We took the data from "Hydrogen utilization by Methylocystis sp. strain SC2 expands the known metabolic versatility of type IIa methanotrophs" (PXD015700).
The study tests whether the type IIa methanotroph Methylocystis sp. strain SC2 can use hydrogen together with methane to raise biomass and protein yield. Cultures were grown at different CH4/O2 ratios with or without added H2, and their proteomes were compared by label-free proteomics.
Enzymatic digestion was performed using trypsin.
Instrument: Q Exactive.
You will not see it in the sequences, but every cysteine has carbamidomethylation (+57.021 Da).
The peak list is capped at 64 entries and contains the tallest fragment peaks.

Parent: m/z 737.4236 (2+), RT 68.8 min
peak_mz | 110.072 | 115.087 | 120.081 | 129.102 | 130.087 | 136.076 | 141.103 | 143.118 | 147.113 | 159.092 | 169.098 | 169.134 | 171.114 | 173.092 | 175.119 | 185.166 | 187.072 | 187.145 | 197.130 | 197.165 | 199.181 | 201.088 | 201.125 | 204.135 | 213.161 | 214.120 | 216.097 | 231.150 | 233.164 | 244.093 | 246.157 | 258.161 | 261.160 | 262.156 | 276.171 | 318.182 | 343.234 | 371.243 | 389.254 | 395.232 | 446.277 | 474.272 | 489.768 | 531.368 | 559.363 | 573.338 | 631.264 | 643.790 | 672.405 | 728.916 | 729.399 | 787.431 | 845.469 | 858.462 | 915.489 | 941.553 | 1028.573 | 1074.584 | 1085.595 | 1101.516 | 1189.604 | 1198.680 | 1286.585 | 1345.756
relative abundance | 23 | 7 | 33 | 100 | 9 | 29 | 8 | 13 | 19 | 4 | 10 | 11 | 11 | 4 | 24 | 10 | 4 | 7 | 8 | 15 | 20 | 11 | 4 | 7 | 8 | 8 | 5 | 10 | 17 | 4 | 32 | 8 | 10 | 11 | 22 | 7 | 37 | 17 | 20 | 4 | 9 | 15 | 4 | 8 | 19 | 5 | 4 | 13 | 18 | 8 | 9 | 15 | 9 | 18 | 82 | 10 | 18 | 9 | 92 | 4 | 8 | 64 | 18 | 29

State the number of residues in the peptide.
Residue count: 14.

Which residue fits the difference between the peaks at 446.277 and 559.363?
The interval measures 113.086 and matches leucine or isoleucine (L/I), residue mass 113.084.

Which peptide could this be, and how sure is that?
KFIGLGADVVVEAR
Conf.: almost certain
Runners-up: nothing close

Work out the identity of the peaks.
mz,ion
120.08,F immonium
143.12,internal IG-CO
171.11,internal IG
173.09,internal EA-CO
175.12,y1
187.07,internal AD
201.09,internal EA
233.16,internal FI-CO
244.09,internal GAD
246.16,y2
258.16,b2-H2O
261.16,internal FI
276.17,b2
318.18,internal FIG
371.24,b3-H2O
389.25,b3
446.28,b4
474.27,y4
531.37,a5
559.36,b5
573.34,y5
672.41,y6
728.92,precursor-NH3++
787.43,y7
858.46,y8
915.49,y9
1028.57,y10
1085.60,y11
1198.68,y12
1345.76,y13